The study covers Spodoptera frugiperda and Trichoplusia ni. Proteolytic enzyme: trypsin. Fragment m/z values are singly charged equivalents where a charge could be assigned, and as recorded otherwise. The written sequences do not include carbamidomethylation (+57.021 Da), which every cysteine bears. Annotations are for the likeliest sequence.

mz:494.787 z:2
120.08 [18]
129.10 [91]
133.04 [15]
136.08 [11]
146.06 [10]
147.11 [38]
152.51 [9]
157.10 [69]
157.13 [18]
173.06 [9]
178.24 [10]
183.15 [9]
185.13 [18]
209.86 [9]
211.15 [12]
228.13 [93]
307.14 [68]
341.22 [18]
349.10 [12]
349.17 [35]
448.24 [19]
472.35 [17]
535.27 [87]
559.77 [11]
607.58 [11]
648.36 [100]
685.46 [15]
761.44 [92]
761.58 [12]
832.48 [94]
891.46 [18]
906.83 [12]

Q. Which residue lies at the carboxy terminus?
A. That is lysine (K).

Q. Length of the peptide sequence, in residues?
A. It contains 9 residues.

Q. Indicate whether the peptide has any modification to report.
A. Yes, it carries carbamylation on the N-terminus.

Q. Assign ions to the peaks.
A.
- y1, 147.11
- y3, 349.17
- y4, 448.24
- y5, 535.27
- y6, 648.36
- y7, 761.44
- y8, 832.48
- b1, 157.10
- b2, 228.13
- b3, 341.22
- a1, 129.10
- internal AL-CO, 157.13
- internal AL, 185.13

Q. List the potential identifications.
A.
1) [Carbamyl]-LALLSVSDK, 90%

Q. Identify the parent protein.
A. Bifunctional purine biosynthesis protein ATIC (SFRICE_001796, A0A2H1W273, Spodoptera frugiperda), residues 7 to 15; the same sequence is also encoded elsewhere (other genes: 2).